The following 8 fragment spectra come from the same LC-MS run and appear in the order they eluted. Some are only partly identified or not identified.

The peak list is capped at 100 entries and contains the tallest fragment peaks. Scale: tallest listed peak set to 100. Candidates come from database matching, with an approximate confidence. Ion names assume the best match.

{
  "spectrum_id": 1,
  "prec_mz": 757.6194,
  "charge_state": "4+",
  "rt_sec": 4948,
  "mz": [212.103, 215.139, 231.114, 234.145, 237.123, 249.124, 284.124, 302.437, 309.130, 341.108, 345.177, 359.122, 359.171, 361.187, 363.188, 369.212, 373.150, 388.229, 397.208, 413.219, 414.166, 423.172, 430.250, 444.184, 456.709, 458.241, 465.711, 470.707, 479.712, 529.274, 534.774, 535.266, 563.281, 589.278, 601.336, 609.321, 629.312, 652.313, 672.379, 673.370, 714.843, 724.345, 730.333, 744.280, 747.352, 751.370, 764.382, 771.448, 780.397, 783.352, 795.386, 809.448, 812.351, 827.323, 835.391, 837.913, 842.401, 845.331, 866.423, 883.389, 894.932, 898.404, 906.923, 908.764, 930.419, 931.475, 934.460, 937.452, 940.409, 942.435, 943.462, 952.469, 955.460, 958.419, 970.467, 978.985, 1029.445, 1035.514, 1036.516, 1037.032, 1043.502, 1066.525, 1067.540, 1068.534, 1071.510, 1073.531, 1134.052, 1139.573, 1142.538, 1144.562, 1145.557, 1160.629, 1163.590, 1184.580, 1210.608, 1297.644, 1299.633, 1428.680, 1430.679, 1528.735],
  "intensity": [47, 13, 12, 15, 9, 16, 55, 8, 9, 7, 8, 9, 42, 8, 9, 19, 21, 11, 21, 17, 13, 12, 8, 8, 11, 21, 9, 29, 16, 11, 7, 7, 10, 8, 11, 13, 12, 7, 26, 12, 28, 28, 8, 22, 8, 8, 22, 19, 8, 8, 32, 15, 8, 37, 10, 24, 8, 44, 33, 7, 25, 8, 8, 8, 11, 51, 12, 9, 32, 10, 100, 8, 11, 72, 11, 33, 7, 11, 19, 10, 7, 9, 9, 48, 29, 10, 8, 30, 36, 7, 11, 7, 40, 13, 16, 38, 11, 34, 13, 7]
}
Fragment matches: 388.229 [y3], 601.336 [y5], 672.379 [y6], 771.448 [y7], 931.475 [y8], 1068.534 [y9], 534.774 [y9++], 1139.573 [y10], 1210.608 [y11], 1297.644 [y12], 1428.680 [y13], 714.843 [y13++], 764.382 [y14++], 837.913 [y15++], 894.932 [y16++], 943.462 [y17++], 629.312 [y17+++], 978.985 [y18++], 1035.514 [y19++], 309.130 [b3], 744.280 [b7], 845.331 [b8], 423.172 [b8++], 958.419 [b9], 479.712 [b9++], 1071.510 [b10], 1142.538 [b11], 934.460 [y17-H2O++], 970.467 [y18-NH3++], 827.323 [b8-H2O], 414.166 [b8-H2O++], 940.409 [b9-H2O], 470.707 [b9-H2O++], 930.419 [a9], 1043.502 [a10], 212.103 [int(PN)], 215.139 [int(TL)], 231.114 [int(VM)], 359.171 [int(PNF)], 361.187 [int(NFV)], 458.241 [int(PNFV)], 589.278 [int(PNFVM)]
Sequence: GGH[Carbamidomethyl]FC[Carbamidomethyl]GATLIAPNFVMSAAHC[Carbamidomethyl]VANVNVR
Confidence in the match: medium
Could also be: n/a

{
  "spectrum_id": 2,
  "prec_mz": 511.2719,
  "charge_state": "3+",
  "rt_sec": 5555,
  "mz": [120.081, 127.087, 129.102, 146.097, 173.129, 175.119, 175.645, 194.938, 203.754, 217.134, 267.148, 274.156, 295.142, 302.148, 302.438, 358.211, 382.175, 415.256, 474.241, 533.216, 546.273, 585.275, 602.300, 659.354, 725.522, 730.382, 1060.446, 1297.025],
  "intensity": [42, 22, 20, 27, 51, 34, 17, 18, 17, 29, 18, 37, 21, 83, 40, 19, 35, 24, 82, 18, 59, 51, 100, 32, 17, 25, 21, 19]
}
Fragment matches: 175.119 [y1], 474.241 [y4], 602.300 [y5], 302.148 [b2], 546.273 [b4], 659.354 [b5], 730.382 [b6], 585.275 [y5-NH3], 382.175 [b3-NH3], 127.087 [a1], 274.156 [a2], 358.211 [int(PFL)], 120.081 [Imm-F]
Sequence: [Delta:H(2)C(2)]-QFPFLASIQNQGR
Confidence in the match: fairly high
Could also be: n/a
Explained intensity: 63%
Taxon: Homo sapiens

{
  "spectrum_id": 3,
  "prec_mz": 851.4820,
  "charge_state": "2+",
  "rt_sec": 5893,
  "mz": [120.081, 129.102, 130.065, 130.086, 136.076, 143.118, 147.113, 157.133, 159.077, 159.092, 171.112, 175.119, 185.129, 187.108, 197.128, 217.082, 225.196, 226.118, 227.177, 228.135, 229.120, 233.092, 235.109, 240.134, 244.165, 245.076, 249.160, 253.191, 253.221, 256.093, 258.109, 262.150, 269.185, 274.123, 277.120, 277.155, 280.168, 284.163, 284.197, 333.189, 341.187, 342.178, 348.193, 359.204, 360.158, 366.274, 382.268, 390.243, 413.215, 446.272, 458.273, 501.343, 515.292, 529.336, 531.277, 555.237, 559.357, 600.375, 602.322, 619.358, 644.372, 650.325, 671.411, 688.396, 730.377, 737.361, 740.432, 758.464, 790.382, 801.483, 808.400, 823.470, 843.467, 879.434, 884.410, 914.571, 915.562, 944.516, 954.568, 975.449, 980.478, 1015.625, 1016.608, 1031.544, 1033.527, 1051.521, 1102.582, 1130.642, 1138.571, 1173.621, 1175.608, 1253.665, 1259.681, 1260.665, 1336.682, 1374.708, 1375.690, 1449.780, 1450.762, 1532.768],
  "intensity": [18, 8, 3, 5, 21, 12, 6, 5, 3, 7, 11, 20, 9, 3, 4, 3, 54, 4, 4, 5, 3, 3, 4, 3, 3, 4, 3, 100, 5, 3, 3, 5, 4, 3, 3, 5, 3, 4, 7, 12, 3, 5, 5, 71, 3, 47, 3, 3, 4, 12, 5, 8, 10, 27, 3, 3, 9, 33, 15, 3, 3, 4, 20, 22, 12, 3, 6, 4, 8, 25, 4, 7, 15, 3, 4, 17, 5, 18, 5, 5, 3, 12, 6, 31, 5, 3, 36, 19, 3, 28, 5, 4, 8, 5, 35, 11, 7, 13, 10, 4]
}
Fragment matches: 175.119 [y1], 262.150 [y2], 359.204 [y3], 458.273 [y4], 515.292 [y5], 602.322 [y6], 730.377 [y7], 843.467 [y8], 944.516 [y9], 1031.544 [y10], 1102.582 [y11], 1173.621 [y12], 1336.682 [y13], 1449.780 [y14], 253.191 [b2], 366.274 [b3], 529.336 [b4], 600.375 [b5], 671.411 [b6], 342.178 [y3-NH3], 740.432 [b7-H2O], 954.568 [b9-H2O], 225.196 [a2], 501.343 [a4], 159.077 [int(AS)], 197.128 [int(VP)], 227.177 [int(LI)], 235.109 [int(YA)], 249.160 [int(IY-CO)], 277.155 [int(IY)], 348.193 [int(IYA)], 136.076 [Imm-Y]
Sequence: [Delta:H(2)C(2)]-LLIYAASTLQSGVPSR
Confidence in the match: fairly high
Could also be: n/a
Explained intensity: 61%

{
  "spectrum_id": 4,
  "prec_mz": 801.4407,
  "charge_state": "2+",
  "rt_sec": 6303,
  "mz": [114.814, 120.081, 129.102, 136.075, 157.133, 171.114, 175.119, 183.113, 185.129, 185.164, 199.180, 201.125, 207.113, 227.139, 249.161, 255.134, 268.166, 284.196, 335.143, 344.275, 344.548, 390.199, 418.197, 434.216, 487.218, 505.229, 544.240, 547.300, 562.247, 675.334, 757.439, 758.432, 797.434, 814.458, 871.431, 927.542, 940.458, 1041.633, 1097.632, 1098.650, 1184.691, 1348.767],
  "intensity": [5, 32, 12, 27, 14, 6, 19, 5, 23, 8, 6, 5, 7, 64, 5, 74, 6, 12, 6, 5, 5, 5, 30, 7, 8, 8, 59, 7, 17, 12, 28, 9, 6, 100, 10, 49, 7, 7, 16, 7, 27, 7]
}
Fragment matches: 175.119 [y1], 434.216 [y3], 547.300 [y4], 757.439 [y6], 814.458 [y7], 927.542 [y8], 1184.691 [y11], 255.134 [b2], 418.197 [b3], 505.229 [b4], 562.247 [b5], 675.334 [b6], 797.434 [y7-NH3], 487.218 [b4-H2O], 544.240 [b5-H2O], 227.139 [a2], 390.199 [a3], 171.114 [int(GL)], 268.166 [int(IGP)], 284.196 [int(GLI)], 136.075 [Imm-Y]
Sequence: [Delta:H(2)C(2)]-DLYSGLIGPLIVC[Carbamidomethyl]R
Confidence in the match: fairly high
Could also be: n/a
Explained intensity: 74%
Taxon: Homo sapiens

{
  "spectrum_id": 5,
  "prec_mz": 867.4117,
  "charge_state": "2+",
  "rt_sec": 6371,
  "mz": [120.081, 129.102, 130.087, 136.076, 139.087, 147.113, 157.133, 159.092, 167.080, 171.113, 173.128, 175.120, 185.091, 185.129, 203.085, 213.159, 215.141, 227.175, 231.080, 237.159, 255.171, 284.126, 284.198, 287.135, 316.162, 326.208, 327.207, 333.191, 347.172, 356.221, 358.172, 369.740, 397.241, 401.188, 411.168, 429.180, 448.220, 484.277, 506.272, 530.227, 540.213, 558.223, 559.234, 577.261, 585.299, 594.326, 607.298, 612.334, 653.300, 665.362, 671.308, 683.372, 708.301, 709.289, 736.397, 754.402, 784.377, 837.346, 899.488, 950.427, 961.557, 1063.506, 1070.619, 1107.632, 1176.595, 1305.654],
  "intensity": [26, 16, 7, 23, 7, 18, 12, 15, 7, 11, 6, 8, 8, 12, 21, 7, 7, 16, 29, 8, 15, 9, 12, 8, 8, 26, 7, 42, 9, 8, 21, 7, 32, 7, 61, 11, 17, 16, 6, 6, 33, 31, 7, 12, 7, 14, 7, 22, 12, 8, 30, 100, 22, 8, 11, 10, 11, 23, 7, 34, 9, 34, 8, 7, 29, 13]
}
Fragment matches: 147.113 [y1], 333.191 [y2], 448.220 [y3], 577.261 [y4], 708.301 [y5], 837.346 [y6], 950.427 [y7], 1063.506 [y8], 1176.595 [y9], 231.080 [b2], 429.180 [b4], 558.223 [b5], 671.308 [b6], 129.102 [y1-H2O], 130.087 [y1-NH3], 316.162 [y2-NH3], 167.080 [b2-CH4SO], 411.168 [b4-H2O], 540.213 [b5-H2O], 653.300 [b6-H2O], 203.085 [a2], 401.188 [a4], 530.227 [a5], 227.175 [int(LL)], 159.092 [Imm-W]
Sequence: [Delta:H(2)C(2)]-M[Oxidation]GPTELLIEMEDWK
Confidence in the match: fairly high
Could also be: n/a
Explained intensity: 49%
Taxon: Homo sapiens

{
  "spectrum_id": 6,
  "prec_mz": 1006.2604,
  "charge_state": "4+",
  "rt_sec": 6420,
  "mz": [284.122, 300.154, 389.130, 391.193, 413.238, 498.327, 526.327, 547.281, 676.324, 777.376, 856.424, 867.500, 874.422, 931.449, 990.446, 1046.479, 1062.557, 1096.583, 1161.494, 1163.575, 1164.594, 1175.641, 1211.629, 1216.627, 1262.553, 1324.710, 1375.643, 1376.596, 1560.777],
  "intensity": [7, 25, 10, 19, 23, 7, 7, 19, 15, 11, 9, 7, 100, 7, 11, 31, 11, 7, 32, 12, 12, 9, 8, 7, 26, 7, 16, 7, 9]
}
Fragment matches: 391.193 [y3], 547.281 [y5], 676.324 [y6], 777.376 [y7], 874.422 [y8], 1046.479 [y10], 1161.494 [y11], 1262.553 [y12], 1375.643 [y13], 931.449 [y17++], 300.154 [b3], 413.238 [b4], 526.327 [b5], 867.500 [b8], 1211.629 [b11], 1324.710 [b12], 856.424 [y8-H2O], 498.327 [a5], 389.130 [int(TDGD)]
Sequence: GIEILNQVQESLPELSNHASILIM[Oxidation]LTDGDPTEGVTDR isolated at M+1
Confidence in the match: medium
Could also be: GIEILNQVQESLPELSNH[Oxidation]ASILIMLTDGDPTEGVTDR isolated at M+1 [very low]; GIEILNQVQESLP[Oxidation]ELSNHASILIMLTDGDPTEGVTDR isolated at M+1 [very low]
Same sequence; the site is what is uncertain.
Taxon: Homo sapiens

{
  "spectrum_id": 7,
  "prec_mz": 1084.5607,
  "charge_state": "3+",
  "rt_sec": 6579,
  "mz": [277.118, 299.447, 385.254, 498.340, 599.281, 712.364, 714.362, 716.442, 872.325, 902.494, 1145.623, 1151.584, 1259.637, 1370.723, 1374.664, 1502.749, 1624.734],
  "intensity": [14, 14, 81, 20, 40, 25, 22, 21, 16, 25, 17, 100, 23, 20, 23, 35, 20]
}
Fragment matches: 385.254 [y3], 498.340 [y4], 716.442 [y6], 902.494 [y8], 1374.664 [y12], 1502.749 [y14], 714.362 [y13-H2O++], 1259.637 [y23-H2O++]
Sequence: KAGAC[Carbamidomethyl]LLLTVLDYDTLGADDLEGEAFLPLR isolated at M+2
Confidence in the match: low
Could also be: n/a

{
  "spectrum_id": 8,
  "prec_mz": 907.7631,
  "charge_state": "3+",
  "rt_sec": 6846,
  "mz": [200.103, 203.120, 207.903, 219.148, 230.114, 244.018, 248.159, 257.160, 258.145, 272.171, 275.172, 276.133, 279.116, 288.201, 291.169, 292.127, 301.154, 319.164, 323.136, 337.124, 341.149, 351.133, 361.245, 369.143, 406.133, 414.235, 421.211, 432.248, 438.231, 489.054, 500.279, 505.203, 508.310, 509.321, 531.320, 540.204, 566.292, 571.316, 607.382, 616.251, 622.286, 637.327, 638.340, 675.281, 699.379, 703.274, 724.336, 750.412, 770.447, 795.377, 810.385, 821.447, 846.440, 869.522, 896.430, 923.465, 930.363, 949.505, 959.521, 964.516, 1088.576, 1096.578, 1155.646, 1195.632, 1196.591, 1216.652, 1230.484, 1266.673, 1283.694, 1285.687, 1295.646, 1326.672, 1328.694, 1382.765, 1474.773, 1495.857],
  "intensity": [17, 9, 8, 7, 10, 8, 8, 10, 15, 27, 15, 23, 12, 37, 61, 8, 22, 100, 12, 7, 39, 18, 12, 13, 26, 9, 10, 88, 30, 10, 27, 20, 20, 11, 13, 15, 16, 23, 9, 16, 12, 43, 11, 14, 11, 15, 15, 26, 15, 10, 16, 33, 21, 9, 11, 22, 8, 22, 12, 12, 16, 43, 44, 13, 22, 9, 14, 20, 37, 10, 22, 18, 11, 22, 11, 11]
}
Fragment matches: 275.172 [y2], 438.231 [y3], 566.292 [y4], 637.327 [y5], 319.164 [y5++], 750.412 [y6], 821.447 [y7], 949.505 [y8], 1096.578 [y9], 1195.632 [y10], 1326.672 [y11], 369.143 [b2], 540.204 [b5], 703.274 [b6], 257.160 [y2-H2O], 258.145 [y2-NH3], 421.211 [y3-NH3], 351.133 [b2-H2O], 930.363 [b9-H2O], 1230.484 [b12-H2O], 341.149 [a2]
Sequence: [Acetyl]-YYGGGYGSTQATFMVFQALAQYQK
Confidence in the match: fairly high
Could also be: n/a
Elemental formula: C126H177N29O37S
Explained intensity: 34%

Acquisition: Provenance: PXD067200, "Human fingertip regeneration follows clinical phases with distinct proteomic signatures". The specimen is from Homo sapiens. Human fingertip amputations were treated with a silicone finger cap with a reservoir from which wound fluid was collected at regular intervals during regeneration. Wound fluid proteomes were profiled by gel-based LC-MS/MS to characterize four clinically defined regeneration phases (coagulation, hypergranulation, proliferation, epithelialization). Each wound fluid sample was separated on a gel and cut into several regions that were measured separately. Wound fluid proteins separated by gel; gel regions excised, reduced, alkylated, in-gel trypsin digested; retention time peptide standards spiked; nano-LC with trap column, 90 min gradient; Q Exactive HF data-dependent acquisition, label-free. Conditions of this sample: material: wound fluid; clinical group: fingertip amputation wound; treatment: silicone finger cap. The peptides result from digestion with trypsin. Measured on Q Exactive HF.